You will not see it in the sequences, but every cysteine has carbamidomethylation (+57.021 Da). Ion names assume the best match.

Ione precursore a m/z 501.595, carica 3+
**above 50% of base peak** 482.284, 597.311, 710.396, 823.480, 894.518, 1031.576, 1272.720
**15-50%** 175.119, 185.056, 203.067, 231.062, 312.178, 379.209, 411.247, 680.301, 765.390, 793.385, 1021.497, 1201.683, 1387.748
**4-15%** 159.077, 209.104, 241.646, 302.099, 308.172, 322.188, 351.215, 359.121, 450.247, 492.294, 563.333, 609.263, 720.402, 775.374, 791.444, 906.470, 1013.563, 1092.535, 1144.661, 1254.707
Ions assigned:
175.119,y1
203.067,a2
209.104,int(HA)
231.062,b2
241.646,y4++
302.099,b3
308.172,int(GLH)
312.178,y2
322.188,int(LHA)
359.121,b4
379.209,int(AGLH)
411.247,y3
482.284,y4
597.311,y5
609.263,b6
680.301,b7
710.396,y6
765.390,a8
775.374,b8-H2O
793.385,b8
823.480,y7
894.518,y8
906.470,b9
1013.563,y9-H2O
1021.497,b10
1031.576,y9
1092.535,b11
1144.661,y10
1201.683,y11
1254.707,y12-H2O
1272.720,y12
1387.748,y13
Best candidate: DDAGLHALLDAVHR, secure, 99%
PTMs: none
Calculated mass: 1501.7637 Da
Intensity explained: 89%
Species: Trichoplusia ni
Neutral mass: 1501.763 Da
Residues the ladder does not order: none

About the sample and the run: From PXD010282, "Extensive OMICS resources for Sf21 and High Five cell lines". Species listed for the study: Spodoptera frugiperda and Trichoplusia ni. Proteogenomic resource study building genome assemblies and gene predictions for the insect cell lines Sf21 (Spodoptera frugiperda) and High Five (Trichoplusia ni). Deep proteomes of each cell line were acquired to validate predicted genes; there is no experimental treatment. Sample details: strain: High Five; material: cells; extract: tryptic peptides, high pH reversed-phase prefractionated; method: MaxQuant Andromeda peak list, HCD FTMS. The peptides result from digestion with trypsin. Fragment peaks have been charge-reduced to 1+ wherever their charge could be determined.